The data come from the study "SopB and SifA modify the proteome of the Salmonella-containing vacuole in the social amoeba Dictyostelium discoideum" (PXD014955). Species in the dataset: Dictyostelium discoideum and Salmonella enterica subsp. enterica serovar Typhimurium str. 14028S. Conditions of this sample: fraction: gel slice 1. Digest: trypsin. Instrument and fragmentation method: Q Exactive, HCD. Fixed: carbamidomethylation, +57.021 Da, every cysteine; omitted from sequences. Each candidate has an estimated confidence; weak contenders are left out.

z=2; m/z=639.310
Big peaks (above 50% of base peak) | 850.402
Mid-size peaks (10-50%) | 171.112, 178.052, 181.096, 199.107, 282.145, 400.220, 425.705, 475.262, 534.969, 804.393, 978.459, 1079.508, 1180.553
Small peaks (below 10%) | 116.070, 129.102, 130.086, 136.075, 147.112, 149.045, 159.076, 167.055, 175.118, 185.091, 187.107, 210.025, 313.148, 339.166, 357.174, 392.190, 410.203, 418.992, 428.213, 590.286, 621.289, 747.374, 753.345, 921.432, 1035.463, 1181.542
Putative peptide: PTTGAPYDNSVR
Conf.: 0.99
Chemical formula: C54H84N16O20
Calculated monoisotopic mass: 1276.6048 Da
Backbone bonds with an ion: 9 of 11
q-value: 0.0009
From protein: ABC transporter G family member 9 (abcG9, Q8T683)
Species: Dictyostelium discoideum
Termini: one end was not made by the enzyme
Annotated peaks: 136.075 = immonium Y | 159.076 = internal-TG | 171.112 = a2+ | 175.118 = y1+ | 181.096 = b2-H2O+ | 187.107 = internal-SV | 199.107 = b2+ | 282.145 = b3-H2O+ | 339.166 = b4-H2O+ | 357.174 = b4+ | 400.220 = a5+ | 410.203 = b5-H2O+ | 425.705 = y7++ | 428.213 = b5+ | 475.262 = y4+ | 590.286 = y5+ | 753.345 = y6+ | 850.402 = y7+ | 921.432 = y8+ | 978.459 = y9+ | 1079.508 = y10+ | 1180.553 = y11+